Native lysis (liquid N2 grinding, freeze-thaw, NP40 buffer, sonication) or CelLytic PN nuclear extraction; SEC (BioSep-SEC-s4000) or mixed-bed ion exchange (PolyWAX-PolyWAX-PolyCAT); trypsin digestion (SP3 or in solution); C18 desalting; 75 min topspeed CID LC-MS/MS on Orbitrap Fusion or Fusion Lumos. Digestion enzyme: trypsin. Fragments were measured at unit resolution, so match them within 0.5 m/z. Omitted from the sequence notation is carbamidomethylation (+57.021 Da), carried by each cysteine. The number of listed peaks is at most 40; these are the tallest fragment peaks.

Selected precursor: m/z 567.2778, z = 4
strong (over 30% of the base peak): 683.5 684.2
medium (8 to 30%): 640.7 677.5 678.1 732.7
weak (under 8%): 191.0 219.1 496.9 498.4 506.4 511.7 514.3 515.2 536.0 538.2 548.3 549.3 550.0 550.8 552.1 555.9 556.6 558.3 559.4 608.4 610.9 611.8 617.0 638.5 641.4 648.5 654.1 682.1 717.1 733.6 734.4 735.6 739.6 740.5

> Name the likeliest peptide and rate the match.
AFEAELKDMEEEQKEAVAAK (95%)

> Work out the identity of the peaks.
{"a2": 191.0, "b2": 219.1, "y10++": 552.1, "y17+++": 640.7, "y18-H2O+++": 677.5, "y12++": 682.1, "y18+++": 683.5, "y19+++": 732.7, "y13++": 739.6}